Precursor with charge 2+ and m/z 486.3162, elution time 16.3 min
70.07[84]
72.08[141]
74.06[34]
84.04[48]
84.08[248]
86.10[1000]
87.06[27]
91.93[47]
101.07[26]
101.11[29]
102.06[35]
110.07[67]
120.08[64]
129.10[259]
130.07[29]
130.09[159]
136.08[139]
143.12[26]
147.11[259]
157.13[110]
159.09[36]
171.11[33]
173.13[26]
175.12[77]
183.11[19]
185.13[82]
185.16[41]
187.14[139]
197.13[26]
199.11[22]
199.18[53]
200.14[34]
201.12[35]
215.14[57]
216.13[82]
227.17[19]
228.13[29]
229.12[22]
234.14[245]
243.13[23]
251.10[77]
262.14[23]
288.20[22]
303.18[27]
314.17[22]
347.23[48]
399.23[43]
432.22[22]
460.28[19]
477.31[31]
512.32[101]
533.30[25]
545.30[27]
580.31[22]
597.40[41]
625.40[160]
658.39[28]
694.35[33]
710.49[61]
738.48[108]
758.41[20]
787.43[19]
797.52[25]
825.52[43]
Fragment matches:
- 84.04: Imm-E-H2O
- 84.08: Imm-K-NH3
- 86.10: Imm-L/I
- 101.11: Imm-K
- 102.06: Imm-E
- 129.10: y1-H2O
- 130.09: y1-NH3
- 147.11: y1
- 173.13: internal-LS-CO
- 183.11: internal-LS-H2O
- 199.18: internal-IL-CO
- 201.12: internal-LS
- 215.14: internal-LE-CO
- 216.13: y2-H2O
- 227.17: internal-IL
- 234.14: y2
- 243.13: internal-LE
- 347.23: y3
- 399.23: b3
- 477.31: precursor-H2O 2+
- 512.32: b4
- 597.40: a5
- 625.40: b5
- 710.49: a6
- 738.48: b6
- 797.52: a7
- 825.52: b7
Best hit: RLEILLSK
Match confidence: 0.95
Modified residues: none | Elemental formula: C44H82N12O12 | Theoretical neutral mass: 970.6175 Da | Precursor mass error: +0.3 ppm | Bond coverage: 5 of 7 | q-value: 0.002 | Precursor neutral mass: 970.618 Da

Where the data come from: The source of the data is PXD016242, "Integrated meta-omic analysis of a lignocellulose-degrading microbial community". Conditions of this sample: organism: SEM1b microbial consortium (Ruminiclostridium thermocellum, Coprothermobacter proteolyticus, Methanothermobacter thermautotrophicus and others); material: cells from culture; medium: spruce cellulose medium; time: 18 h. The proteins underwent trypsin digestion. Data were collected with HCD fragmentation on Q Exactive.